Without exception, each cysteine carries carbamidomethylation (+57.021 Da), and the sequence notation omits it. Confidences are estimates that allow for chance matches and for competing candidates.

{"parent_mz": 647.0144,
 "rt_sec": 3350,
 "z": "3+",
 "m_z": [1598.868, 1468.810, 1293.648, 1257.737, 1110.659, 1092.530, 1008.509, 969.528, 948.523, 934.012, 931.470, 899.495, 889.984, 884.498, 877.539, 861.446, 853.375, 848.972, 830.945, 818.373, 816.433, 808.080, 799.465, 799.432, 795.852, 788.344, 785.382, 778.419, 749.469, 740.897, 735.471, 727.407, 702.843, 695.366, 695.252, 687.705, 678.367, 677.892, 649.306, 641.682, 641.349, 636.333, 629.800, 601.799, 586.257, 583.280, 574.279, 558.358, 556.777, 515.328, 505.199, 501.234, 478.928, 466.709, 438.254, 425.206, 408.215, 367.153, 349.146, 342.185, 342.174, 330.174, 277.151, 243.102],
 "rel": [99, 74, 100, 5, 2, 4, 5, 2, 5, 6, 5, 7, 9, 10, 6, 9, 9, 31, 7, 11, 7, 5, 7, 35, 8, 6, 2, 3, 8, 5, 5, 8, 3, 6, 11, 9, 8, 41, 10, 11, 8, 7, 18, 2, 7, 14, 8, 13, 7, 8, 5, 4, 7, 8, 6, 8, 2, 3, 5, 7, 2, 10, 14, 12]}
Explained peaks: b4 342.174 | y6 558.358 | parent-17^3+ 641.349 | parent-17^3+ iso1 641.682 | y13^2+ 677.892 | y15^2+ 799.432 | y16^2+ 848.972 | b17^2+ 861.446 | y17^2+ 884.498 | y12 1257.737 | y14 1468.810
Rank 1: GNAVENPERPFVAILGGAK 90%
Modified residues: none
Chemical formula: C86H139N25O26
Calculated monoisotopic mass: 1938.0323 Da
Matched intensity: 30%
Bond coverage: 8 of 18
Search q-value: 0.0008
Neutral mass: 1938.021 Da

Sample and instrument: Cleaved with trypsin.